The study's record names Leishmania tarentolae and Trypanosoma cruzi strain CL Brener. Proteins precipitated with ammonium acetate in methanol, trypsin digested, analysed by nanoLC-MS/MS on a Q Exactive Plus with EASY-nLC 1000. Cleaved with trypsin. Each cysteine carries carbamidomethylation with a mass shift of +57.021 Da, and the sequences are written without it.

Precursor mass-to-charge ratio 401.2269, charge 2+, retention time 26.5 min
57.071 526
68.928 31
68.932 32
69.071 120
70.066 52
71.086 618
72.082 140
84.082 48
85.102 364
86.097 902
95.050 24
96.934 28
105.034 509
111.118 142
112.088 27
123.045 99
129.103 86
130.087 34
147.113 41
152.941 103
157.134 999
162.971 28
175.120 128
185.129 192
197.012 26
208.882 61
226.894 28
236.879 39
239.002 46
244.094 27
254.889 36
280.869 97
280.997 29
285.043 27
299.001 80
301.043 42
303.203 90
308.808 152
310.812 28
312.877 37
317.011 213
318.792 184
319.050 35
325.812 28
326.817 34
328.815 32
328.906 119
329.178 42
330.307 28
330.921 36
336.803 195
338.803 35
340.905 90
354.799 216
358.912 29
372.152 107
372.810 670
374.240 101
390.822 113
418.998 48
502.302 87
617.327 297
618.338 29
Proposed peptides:
- ALDQAGVK, 0.98
PTMs: none | Theoretical neutral mass: 800.4392 Da | Intensity explained: 35% | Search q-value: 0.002 | Source protein: Polyadenylate-binding protein (Tc00.1047053508461.140, Q4E4V0) | Protein positions: 66-73 | Taxon: Trypanosoma cruzi | Observed mass: 800.439 Da | Residues whose order the peaks leave open: A1-L2, G6-V7
Explained peaks:
mz,ion
157.134,a2
86.097,Imm-L/I
617.327,y6
185.129,b2
72.082,Imm-V
372.152,internal DQAG
374.240,y4
303.203,y3
502.302,y5
129.103,y1-H2O
84.082,Imm-K-NH3
147.113,y1
130.087,y1-NH3